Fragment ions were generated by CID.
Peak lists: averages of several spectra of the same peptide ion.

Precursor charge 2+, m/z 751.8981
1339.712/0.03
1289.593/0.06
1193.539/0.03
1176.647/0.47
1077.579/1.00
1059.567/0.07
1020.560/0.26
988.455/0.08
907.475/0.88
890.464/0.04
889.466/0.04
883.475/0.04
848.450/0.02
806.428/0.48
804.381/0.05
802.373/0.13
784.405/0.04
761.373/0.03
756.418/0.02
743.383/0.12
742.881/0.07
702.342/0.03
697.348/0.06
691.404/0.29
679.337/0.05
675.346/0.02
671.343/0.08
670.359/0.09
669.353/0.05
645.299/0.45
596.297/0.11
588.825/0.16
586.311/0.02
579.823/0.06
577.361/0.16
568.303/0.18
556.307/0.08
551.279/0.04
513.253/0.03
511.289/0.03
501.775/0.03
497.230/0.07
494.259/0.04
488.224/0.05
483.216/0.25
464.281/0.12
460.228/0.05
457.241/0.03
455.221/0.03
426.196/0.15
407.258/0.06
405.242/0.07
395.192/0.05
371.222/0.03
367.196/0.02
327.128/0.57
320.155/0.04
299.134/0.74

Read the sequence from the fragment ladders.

With m/z 751.8981 and charge 2+, the precursor has a neutral mass of 1501.782 Da.

Reading the y ions from the C-terminus, with water plus a proton (19.018) as the start:
y ion 407.258: +388.240 = unidentified residues
y ion 464.281: +57.023 = G
y ion 577.361: +113.080 = L/I
y ion 691.404: +114.043 = N
y ion 806.428: +115.024 = possibly D
y ion 907.475: +101.047 = T
y ion 1020.560: +113.085 = L/I
y ion 1077.579: +57.019 = G
y ion 1176.647: +99.068 = V
y ion 1339.712: +163.065 = Y
Mass difference, last y ion to MH+: 163.08 = Y

b ladder from the N-terminus, baseline proton = 1.007:
b2 327.128: +326.121 = possibly Y + Y
b3 426.196: +99.068 = V
b4 483.216: +57.020 = G
b5 596.297: +113.081 = L/I
b6 697.348: +101.051 = T

What the steps support is YYVGLT<115.024>NLG<388.240>; they leave the rest open. Leu and Ile weigh the same, so both are written L.

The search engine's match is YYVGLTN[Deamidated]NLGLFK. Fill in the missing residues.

N[Deamidated] accounts for the 115.024 gap (calc. 115.027).
LFK accounts for the 388.240 gap (calc. 388.247).
Peptide mass: 1501.782 Da (calculated).

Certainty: very likely
Other contenders: YYVGLTNN[Deamidated]LGLFK | long shot
Assignments (first sequence): 1077.579 y10; 907.475 y8; 299.134 a2; 327.128 b2; 806.428 y7; 1176.647 y11; 691.404 y6; 1020.560 y9; 483.216 b4; 568.303 a5; 577.361 y5; 588.825 y11++; 426.196 b3; 743.383 parent-NH3++; 464.281 y4; 596.297 b5; 670.359 y12++; 742.881 parent-H2O++; 1059.567 y10-H2O; 579.823 y11-H2O++; 407.258 y3; 697.348 b6; 679.337 b6-H2O; 669.353 a6; 890.464 y8-H2O iso1; 889.466 y8-H2O; 320.155 internal YVG; 501.775 y9-H2O++; 455.221 a4; 1339.712 y12; 371.222 internal VGLT